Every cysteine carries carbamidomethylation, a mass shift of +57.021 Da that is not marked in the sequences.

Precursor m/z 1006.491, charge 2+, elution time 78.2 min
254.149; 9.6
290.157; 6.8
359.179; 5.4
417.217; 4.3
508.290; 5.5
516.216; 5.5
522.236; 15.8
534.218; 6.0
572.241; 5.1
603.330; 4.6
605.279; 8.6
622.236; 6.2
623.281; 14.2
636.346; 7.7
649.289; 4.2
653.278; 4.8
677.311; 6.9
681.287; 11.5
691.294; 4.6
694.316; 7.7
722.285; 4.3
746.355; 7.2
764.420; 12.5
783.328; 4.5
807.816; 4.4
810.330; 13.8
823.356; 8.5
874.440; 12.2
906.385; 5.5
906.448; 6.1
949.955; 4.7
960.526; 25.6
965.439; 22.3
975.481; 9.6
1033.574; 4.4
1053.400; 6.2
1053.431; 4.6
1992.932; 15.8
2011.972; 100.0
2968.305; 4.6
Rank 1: NPFYTAETITQESLNQR
Assignment confidence: fairly high
Molecular formula: C87H134N24O31
Calculated mass: 2010.9647 Da
Matched intensity: 44%
Source protein: Nuclease 1, mitochondrial (pnu1, Q10480)
Residues: 91-107
Peak assignments: 417.217 = y3 | 522.236 = b4 | 605.279 = b5-H2O | 623.281 = b5 | 694.316 = b6 | 823.356 = b7 | 874.440 = y7 | 906.385 = b8-H2O | 975.481 = y8 | 2011.972 = precursor

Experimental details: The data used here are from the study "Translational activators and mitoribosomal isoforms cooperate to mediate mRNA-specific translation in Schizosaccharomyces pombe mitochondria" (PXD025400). This one is from Schizosaccharomyces pombe 927. Sample details: material: mitochondria; extract: anti-cMyc immunoprecipitate. enzyme=trypsin. Data were collected on timsTOF Pro.